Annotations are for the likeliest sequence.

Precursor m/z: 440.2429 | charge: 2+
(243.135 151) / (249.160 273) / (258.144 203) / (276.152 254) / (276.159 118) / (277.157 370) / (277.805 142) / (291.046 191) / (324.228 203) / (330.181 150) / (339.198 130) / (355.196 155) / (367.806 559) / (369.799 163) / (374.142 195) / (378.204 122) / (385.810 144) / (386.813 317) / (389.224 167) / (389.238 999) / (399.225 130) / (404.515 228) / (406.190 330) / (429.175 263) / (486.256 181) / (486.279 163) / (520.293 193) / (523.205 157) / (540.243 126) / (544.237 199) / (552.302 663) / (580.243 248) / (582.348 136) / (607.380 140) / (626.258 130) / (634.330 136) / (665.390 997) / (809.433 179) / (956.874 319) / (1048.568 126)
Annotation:
mz,ion
276.152,y2 +EK
389.238,y3 +L
552.302,y4 +Y
665.390,y5 +L
258.144,y2-H2O
Sequences that fit:
1. DVLYLEK (very strong)
Modified residues: none
Chemical formula: C41H66N8O13
Calculated monoisotopic mass: 878.4749 Da
Intensity explained: 31%
Bond coverage: 4 of 6
Protein match: Zinc-type alcohol dehydrogenase-like protein C16A3.02c (SPBC16A3.02c, O42909)
Protein's organism: Schizosaccharomyces pombe
Neutral mass: 878.471 Da

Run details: Source species: Schizosaccharomyces pombe 927. Sample conditions: material: mitochondria; extract: anti-cMyc immunoprecipitate. Protease: trypsin. Instrument: timsTOF Pro.